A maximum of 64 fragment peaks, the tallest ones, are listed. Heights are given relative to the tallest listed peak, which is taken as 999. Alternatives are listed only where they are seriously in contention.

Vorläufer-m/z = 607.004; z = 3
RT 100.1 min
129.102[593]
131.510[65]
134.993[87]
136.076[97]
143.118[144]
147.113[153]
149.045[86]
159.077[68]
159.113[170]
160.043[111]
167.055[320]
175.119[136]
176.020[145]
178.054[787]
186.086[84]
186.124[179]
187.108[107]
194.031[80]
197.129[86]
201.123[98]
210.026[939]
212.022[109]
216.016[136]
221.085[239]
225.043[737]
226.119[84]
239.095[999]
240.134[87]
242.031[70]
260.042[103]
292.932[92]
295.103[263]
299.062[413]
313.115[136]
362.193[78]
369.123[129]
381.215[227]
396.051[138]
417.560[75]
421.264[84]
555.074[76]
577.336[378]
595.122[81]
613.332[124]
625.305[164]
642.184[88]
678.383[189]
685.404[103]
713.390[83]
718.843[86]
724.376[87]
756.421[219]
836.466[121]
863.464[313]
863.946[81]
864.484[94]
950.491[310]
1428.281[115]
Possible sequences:
- ASKVLEQLSGQTPVFSK (confidence 0.99)
Modified residues: none
Share of listed intensity explained: 22%
Cleavages seen: 8 of 16
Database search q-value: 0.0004
Stretches of unproven order: A1-S2, K3-Q7, G10-Q11, P13-V14, F15-S16
Fragment ions: 129.102 -> y1-H2O | 577.336 -> y5 | 863.464 -> y8 | 950.491 -> y9 | 381.215 -> y3 | 756.421 -> b7 | 678.383 -> y6 | 147.113 -> y1 | 613.332 -> b12-NH3^2 | 159.077 -> b2

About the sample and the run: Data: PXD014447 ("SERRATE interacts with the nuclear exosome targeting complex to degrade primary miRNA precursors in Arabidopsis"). The sample material stems from Arabidopsis thaliana. Co-immunoprecipitation with tagged NEXT complex subunits (ZCCHC8A, ZCCHC8B, RBM7) and SERRATE from Arabidopsis flowers was used to identify interaction partners, compared with control IPs in wild-type Col-0. The study tests whether SERRATE recruits the nuclear exosome targeting complex to degrade primary miRNA precursors. Digestion enzyme: trypsin. The peptides were measured on Q Exactive.